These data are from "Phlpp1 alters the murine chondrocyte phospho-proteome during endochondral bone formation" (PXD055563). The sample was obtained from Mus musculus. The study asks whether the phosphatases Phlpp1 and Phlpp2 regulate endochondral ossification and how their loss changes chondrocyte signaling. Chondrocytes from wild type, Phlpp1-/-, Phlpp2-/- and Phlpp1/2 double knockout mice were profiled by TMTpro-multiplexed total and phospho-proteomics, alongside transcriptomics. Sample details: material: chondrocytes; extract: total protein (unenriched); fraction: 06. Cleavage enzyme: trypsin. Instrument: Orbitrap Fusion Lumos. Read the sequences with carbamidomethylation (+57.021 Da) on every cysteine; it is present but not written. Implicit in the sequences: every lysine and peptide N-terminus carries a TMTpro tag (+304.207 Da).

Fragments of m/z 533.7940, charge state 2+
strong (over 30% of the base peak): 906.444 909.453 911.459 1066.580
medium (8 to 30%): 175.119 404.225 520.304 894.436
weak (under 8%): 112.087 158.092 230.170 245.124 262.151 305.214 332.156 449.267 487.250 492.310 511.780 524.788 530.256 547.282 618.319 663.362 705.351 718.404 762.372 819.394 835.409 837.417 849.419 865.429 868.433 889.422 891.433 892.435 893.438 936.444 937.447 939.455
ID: GSAPTSSR
Confidence: very strong, 99%
Cleavages seen: 6 of 7 | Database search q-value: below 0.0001 | From protein: PHD finger protein 3 (Phf3, B2RQG2) | Protein positions: 1741-1748 | Species: Mus musculus | Observed mass: 1065.573 Da | Residues whose order the peaks leave open: P4-T5
What each peak is:
| m/z | ion |
|---|---|
| 1066.58 | precursor |
| 175.12 | y1 |
| 520.30 | b3 |
| 530.26 | y5-NH3 |
| 158.09 | y1-NH3 |
| 547.28 | y5 |
| 449.27 | b2 |
| 524.79 | precursor-H2O++ |
| 718.40 | b5 |
| 262.15 | y2 |
| 332.16 | y3-NH3 |
| 245.12 | y2-NH3 |
| 618.32 | y6 |
| 492.31 | a3 |
| 305.21 | whole tag |
| 705.35 | y7 |
| 112.09 | imm(R-NH3) |